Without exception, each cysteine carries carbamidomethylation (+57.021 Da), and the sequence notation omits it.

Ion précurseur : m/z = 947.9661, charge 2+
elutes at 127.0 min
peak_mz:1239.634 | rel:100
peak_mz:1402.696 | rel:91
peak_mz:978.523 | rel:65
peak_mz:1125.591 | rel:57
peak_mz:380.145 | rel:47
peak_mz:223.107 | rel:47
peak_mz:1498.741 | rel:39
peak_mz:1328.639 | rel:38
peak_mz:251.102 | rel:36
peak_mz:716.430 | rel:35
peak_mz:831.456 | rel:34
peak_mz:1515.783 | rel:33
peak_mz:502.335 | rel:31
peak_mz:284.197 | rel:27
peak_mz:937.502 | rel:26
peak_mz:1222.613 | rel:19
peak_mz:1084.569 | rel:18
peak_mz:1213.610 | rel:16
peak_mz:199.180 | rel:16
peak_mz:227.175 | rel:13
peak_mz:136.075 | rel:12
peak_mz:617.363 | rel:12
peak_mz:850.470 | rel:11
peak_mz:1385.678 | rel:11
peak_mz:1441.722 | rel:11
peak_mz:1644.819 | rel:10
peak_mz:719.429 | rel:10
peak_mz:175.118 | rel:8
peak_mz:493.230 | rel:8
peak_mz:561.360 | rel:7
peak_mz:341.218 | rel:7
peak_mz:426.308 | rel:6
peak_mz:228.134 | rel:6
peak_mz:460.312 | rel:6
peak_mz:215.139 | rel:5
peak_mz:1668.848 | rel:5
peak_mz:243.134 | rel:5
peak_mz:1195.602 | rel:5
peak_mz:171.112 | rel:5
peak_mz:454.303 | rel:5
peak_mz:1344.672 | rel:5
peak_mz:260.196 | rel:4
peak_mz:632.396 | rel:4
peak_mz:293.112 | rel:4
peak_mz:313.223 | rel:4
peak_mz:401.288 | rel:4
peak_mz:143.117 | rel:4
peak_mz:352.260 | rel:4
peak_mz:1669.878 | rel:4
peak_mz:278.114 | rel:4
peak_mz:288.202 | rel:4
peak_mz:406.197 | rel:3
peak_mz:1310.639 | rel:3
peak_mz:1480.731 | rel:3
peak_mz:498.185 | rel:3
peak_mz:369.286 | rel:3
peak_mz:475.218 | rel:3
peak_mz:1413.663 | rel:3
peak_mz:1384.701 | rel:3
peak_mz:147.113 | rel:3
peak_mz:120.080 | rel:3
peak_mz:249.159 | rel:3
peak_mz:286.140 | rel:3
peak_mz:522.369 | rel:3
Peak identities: y1 +R at 175.118; y2 +I at 288.202; y3 +I at 401.288; y4 +T at 502.335; y5 +D at 617.363; y6 +V at 716.430; y7 +D at 831.456; y8 +F at 978.523; y9 +F at 1125.591; y10 +N at 1239.634; y11 +Y at 1402.696; y12 +L at 1515.783; y13 +E at 1644.819; b2 +SY at 251.102; b3 +E at 380.145; b4 +L at 493.230; y10-NH3 at 1222.613; y11-H2O at 1384.701; y11-NH3 at 1385.678; b4-H2O at 475.218; a2 at 223.107; internal II-CO at 199.180; internal TI at 215.139; internal II at 227.175; internal EL at 243.134; internal YN at 278.114; internal YE at 293.112; internal YEL at 406.197; imm F at 120.080; imm Y at 136.075
Candidate: SYELYNFFDVDTIIR
ID confidence: very strong
Modified residues: none
Formula: C89H127N19O27
Mass error: +1.5 ppm
Matched intensity: 70%
Cleavages seen: 13 of 14
Peptide ends: one end was not made by the enzyme

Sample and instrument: The sample was sourced from Staphylococcus aureus. enzyme=trypsin. The peptides were measured on Orbitrap Fusion Lumos.